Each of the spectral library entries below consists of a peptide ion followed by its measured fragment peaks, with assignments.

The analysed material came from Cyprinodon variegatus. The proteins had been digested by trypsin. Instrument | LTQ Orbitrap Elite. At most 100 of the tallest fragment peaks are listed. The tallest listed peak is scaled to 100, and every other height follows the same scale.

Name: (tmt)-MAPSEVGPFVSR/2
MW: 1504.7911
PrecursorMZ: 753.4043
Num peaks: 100
110.071 4
120.081 4 imm(F)
136.076 4
141.102 4
143.118 3
155.082 8
159.092 9
171.113 3
171.149 3
173.150 7
175.119 21 y1
175.157 3
183.113 3
185.092 7
186.153 7
188.159 6
202.118 2
217.134 11
229.167 4
230.129 19
230.170 100 whole tag
241.097 7
245.129 13
251.247 71
253.719 3
255.248 86
255.261 68
257.255 32
257.268 34
258.124 42
261.269 26
262.151 5 y2
274.155 5
284.839 2
286.140 3 internal-EVG
296.124 5 internal-PSE-H2O
300.190 3
302.150 12 internal-GPF
314.135 12 internal-PSE
333.216 31 a1
344.194 7 y3-NH3
357.192 7
361.210 44 b1
373.223 7
376.275 7
385.172 2 internal-APSE
385.208 4
401.218 6 internal-VGPF
404.254 15 a2
407.047 2
413.203 3 internal-PSEV
429.089 17
432.248 23 b2
433.298 16
433.727 2
454.528 2
481.155 3
487.251 3
500.289 3
515.714 3
541.260 3
588.314 5 y5-NH3
603.400 16
605.338 5 y5
616.332 6 b4
645.336 6 y6-NH3
662.362 15 y6
717.377 8 a5
719.429 8
745.374 32 b5
761.432 18 y7
792.618 2
827.724 3
844.440 9 b6
858.721 3
901.466 34 b7
948.535 3
977.499 7 y9
989.727 3
1047.680 4
1049.579 7
1056.542 5 y10-H2O
1074.556 40 y10
1117.586 3 a9
1125.446 4
1145.594 25 b9
1169.656 4
1201.431 5
1273.623 4
1276.629 6
1330.646 5
1333.650 5
1347.663 6
1348.667 8
1349.680 44
1352.669 9
1369.955 4
1436.760 4
1458.140 6
1505.784 15
Assignment confidence: 99%

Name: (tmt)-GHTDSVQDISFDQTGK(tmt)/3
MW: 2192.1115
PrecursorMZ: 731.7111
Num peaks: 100
101.071 10 imm(Q)
110.071 16 imm(H)
120.081 15 imm(F)
133.061 3
173.150 4
175.119 6
188.160 4
201.123 6 internal-IS
207.113 10 internal-SF-CO
212.630 4 b2++
227.067 5
229.119 4 internal-DI
229.168 4
230.170 60 whole tag
235.108 7 internal-SF
244.093 21 internal-QD
248.180 13
251.248 69
254.147 4 b3-H2O++
255.249 91
255.261 77
257.255 32
257.268 34
261.269 24
263.153 4 b3++
276.167 4
311.661 6 b4-H2O++
329.239 5
330.271 4
343.162 3 internal-VQD
346.174 6
350.184 8
351.312 3
376.276 16 y1
382.210 4
390.714 14
399.719 21
401.265 6
413.717 5 b6++
414.218 6
422.230 6
424.251 15 b2
429.090 16
433.297 49 y2
444.266 11
449.302 4
449.792 4
477.746 8 b7++
485.328 7
488.245 8
499.327 8
516.334 3 y3-H2O
525.298 8 b3
526.256 5 b8-H2O++
534.344 33 y3
534.861 7
539.340 9
548.860 7
568.301 4
613.380 11
640.326 88 b4
645.375 13 y4-NH3
660.293 14
662.403 13 y4
699.361 4 a5
709.346 60 b5-H2O
727.357 100 b5
766.455 4
775.319 4
777.430 25 y5
798.429 9 a6
808.407 17 b6-H2O
815.532 3
825.001 3
826.423 26 b6
909.346 3
924.495 6 y6
933.648 4
996.078 3
1011.530 19 y7
1069.509 77 b8
1072.009 3
1130.777 5
1134.470 6
1146.222 3
1176.548 3
1241.187 4
1326.335 4
1330.583 9
1355.760 4
1441.195 5
1472.697 4
1550.992 4
1564.767 4
1643.870 18
1753.750 4
1771.900 5
1774.033 5
1949.707 5
2130.093 30
Assignment confidence: 99%

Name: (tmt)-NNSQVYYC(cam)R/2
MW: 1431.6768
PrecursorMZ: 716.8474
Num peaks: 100
101.071 5 imm(Q)
107.334 3
111.212 2
119.049 2
119.714 2
132.855 3
133.043 6 imm(C(cam))
136.076 47 imm(Y)
136.625 3
158.092 7 y1-NH3
171.764 3
173.150 4
175.119 25 y1
181.097 3
186.153 10
202.083 3
202.562 2
203.060 2
216.098 9
227.113 2
229.094 4
230.170 46 whole tag
231.184 2
231.612 2
240.752 2
246.271 2
246.631 2
248.858 3
251.248 61
253.242 72
255.249 100
255.261 42
255.679 2
256.971 2
257.255 45
257.268 21
259.151 6
261.268 20
264.142 8
275.117 3
281.088 2
299.139 5
300.113 4
303.139 3
315.165 3 internal-SQV
316.218 7 a1
317.286 3
318.123 23 y2-NH3
324.102 4
335.149 11 y2
344.213 7 b1
370.046 2
376.274 3
391.198 6 internal-QVY
408.526 3
410.586 3
429.089 21
430.261 3 a2
444.582 5
445.147 3
445.783 50
457.637 3
458.255 9 b2
458.538 2
481.187 11 y3-NH3
498.213 5 y3
507.843 3
516.046 3
517.293 6 a3
522.010 3
545.288 19 b3
562.312 7
596.280 3
606.069 3
631.330 4
643.339 4
643.925 4
645.352 12 a4
655.337 3 b4-H2O
661.274 9 y4
664.928 4
673.347 58 b4
689.346 3
689.478 3
744.415 7 a5
747.776 3
755.384 6 b5-NH3
760.339 3 y5
772.416 36 b5
884.422 4
896.810 4
935.476 6 b6
1089.482 12 y8
1203.511 7
1258.525 7
1260.534 5
1274.546 4
1275.560 18
1277.568 51
1432.680 28 precursor
Assignment confidence: 99%

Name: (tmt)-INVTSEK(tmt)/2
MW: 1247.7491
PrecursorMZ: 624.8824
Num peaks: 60
110.071 2
156.123 1
173.150 4
175.157 1
186.124 3
186.153 4
188.160 4
214.119 2
228.134 1
229.167 3
230.170 72 whole tag
248.180 2
251.248 41
253.242 49
255.249 100
255.261 38
257.255 56
257.268 28
261.269 34
302.181 2
315.259 17 a1
330.270 2
343.254 14 b1
351.312 3
361.211 2
376.276 14 y1
413.307 1
429.089 3
429.303 3 a2
445.937 6
457.297 18 b2
505.317 4 y2
528.371 10 a3
538.281 1
556.366 9 b3
592.350 12 y3
599.342 1
616.370 1 precursor-NH3++
629.416 2 a4
657.414 9 b4
693.397 15 y4
744.445 3 b5
790.446 1
792.467 5 y5
802.448 1
845.490 2 a6
873.492 3 b6
889.478 1 y6-NH3
891.494 3
906.510 13 y6
917.478 1
1019.592 5
1049.609 1
1073.612 1
1076.621 3
1077.607 1
1090.626 7
1092.639 11
1094.635 12
1248.756 32 precursor
Assignment confidence: 99%

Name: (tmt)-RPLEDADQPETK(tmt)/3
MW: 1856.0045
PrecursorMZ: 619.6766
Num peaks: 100
101.070 6 imm(Q)
102.055 4 imm(E)
110.071 3
133.061 2
136.075 1
141.102 1
143.118 2
173.150 2
175.119 2
181.097 2
183.149 2
186.153 1
187.071 2 internal-DA
193.640 1 b1++
199.108 5 internal-PE-CO
204.135 1
209.092 2 internal-PE-H2O
227.067 2
227.103 5 internal-PE
230.170 22 whole tag
233.652 1 b2-NH3++
251.248 30
253.242 28
255.248 36
255.261 17
257.255 17
257.268 16
261.269 12
276.197 3
284.710 3
322.209 1
330.270 2
341.251 2
343.206 2 y4-H2O++
344.249 7
349.232 5
352.213 2 y4++
359.214 1
369.245 10
371.743 1
372.235 2
376.276 16 y1
385.252 1
386.272 6 b1
389.677 1
407.237 2 y5-H2O++
420.243 2
422.274 2
429.088 4
433.298 1
444.271 11
445.774 15
455.214 2 internal-PLED
464.775 2
477.324 25 y2
539.323 2
548.302 1
551.386 2
579.381 9 b3-NH3
588.356 9 y3-H2O
596.408 1 b3
606.366 21 y3
613.999 1 precursor-NH3+++
626.835 1
641.278 1 internal-PLEDAD
668.277 2
685.412 1 y4-H2O
703.419 34 y4
708.423 3 b4-NH3
725.446 6 b4
768.494 12
784.902 1
814.450 9 y5-NH3
817.670 1
823.453 9 b5-NH3
831.471 2 y5
840.479 68 b5
851.955 1
869.412 2
871.423 4
873.495 1
880.654 1
911.515 7 b6
914.151 1
928.535 2
937.521 1
940.684 1
954.555 22
980.500 2
1009.514 7 b7-NH3
1026.543 100 b7
1030.176 1
1043.572 14
1120.672 1
1126.600 15 a8
1154.599 12 b8
1376.786 1
1447.434 1
1539.907 2
1701.899 3
Assignment confidence: 99%